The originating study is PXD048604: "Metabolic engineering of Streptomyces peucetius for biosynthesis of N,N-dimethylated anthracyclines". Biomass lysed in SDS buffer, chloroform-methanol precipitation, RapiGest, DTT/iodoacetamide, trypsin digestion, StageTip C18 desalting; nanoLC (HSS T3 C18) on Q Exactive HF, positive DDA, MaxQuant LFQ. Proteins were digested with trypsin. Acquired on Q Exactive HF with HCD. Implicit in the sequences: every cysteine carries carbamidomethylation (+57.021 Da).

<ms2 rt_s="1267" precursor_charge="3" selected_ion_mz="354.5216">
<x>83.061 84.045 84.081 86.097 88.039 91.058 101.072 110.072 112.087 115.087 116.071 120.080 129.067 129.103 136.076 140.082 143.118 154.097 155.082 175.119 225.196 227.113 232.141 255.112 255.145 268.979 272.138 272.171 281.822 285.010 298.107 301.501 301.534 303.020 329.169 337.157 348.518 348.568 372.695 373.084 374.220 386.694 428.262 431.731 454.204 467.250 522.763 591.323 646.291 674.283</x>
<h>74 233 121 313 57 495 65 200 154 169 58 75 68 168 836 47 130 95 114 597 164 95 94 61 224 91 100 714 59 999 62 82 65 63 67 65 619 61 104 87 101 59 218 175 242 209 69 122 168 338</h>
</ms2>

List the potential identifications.
QADRYGVPR - high, 99%

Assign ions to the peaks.
84.05: imm(Q-NH3) | 88.04: imm(D) | 101.07: a1+ | 112.09: imm(R-NH3) | 136.08: imm(Y) | 175.12: y1+ | 227.11: b4-H2O++ | 255.15: y2-NH3+ | 272.14: int DR | 272.17: y2+ | 298.11: b3-NH3+ | 337.16: b6-H2O++ | 348.52: prec-H2O+++ | 374.22: y6++ | 386.69: b7-H2O++ | 428.26: y4+ | 431.73: y7++ | 454.20: b4-NH3+ | 467.25: y8++ | 591.32: y5+

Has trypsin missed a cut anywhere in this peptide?
1, C-terminal to R4.

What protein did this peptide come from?
Elongation factor G (fusA, A0ABY6IAE1), residues 127 to 135.